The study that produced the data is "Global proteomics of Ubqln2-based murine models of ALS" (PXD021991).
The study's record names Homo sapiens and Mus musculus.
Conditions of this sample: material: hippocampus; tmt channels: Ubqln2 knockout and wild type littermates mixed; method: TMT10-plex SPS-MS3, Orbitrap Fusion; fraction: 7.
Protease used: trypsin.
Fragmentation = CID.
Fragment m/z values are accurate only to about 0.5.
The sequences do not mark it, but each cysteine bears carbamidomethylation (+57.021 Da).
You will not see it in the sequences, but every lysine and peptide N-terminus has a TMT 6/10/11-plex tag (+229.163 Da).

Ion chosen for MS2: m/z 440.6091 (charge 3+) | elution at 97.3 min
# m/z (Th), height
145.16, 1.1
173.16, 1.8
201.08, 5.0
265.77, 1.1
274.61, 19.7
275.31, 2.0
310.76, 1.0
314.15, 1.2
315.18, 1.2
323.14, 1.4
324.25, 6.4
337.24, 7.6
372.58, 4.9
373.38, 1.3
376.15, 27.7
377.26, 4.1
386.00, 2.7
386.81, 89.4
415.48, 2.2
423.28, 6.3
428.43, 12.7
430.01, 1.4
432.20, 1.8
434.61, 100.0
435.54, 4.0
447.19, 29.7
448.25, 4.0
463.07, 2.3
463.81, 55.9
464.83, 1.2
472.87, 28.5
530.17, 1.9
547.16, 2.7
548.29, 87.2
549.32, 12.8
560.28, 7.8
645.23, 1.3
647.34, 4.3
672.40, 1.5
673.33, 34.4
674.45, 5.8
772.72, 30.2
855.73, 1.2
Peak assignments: 376.15 (y1), 447.19 (y2), 548.29 (y3), 274.61 (y3(2+)), 647.34 (y4), 324.25 (y4(2+)), 560.28 (b3), 673.33 (b4), 337.24 (b4(2+)), 386.81 (b5(2+)), 472.87 (b7(2+)), 428.43 (b6-18(2+)), 463.81 (b7-18(2+)), 434.61 (p-18(3+)), 377.26 (y1 isotope), 448.25 (y2 isotope), 549.32 (y3 isotope), 674.45 (b4 isotope)
Sequences that fit:
1) IGCIVTAK [secure, 99%]
Modifications: only the fixed ones; Formula: C53[13C]8H108N12[15N]2O15S; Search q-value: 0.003; Measured neutral mass: 1318.805 Da; Stretches of unproven order: I1-C3